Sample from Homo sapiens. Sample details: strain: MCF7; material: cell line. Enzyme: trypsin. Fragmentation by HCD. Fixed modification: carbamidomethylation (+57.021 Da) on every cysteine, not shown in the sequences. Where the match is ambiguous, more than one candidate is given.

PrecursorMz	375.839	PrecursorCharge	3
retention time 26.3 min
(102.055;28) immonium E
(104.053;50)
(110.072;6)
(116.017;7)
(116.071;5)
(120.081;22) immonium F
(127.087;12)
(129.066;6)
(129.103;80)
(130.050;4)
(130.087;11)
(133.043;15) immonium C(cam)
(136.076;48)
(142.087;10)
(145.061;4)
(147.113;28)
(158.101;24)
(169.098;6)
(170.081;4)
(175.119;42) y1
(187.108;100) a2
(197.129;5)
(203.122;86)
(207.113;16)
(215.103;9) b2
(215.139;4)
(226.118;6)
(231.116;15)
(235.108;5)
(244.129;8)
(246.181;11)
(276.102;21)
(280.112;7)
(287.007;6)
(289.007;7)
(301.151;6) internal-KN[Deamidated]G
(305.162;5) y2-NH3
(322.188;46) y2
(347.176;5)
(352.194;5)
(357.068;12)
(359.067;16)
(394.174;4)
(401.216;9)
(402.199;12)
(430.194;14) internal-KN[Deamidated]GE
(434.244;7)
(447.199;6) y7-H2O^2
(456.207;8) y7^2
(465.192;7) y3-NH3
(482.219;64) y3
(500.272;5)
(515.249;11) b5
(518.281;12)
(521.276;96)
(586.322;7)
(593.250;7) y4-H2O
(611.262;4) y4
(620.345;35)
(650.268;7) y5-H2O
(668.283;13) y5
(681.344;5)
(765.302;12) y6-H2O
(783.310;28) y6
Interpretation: DVKN[Deamidated]GECFR
Match probability: 99%
Modifications: deamidation on N4
Formula: C46H72N14O17S
Share of listed intensity explained: 38%
Cleavages seen: 7 of 8
Species: Homo sapiens
Precursor neutral mass: 1124.495 Da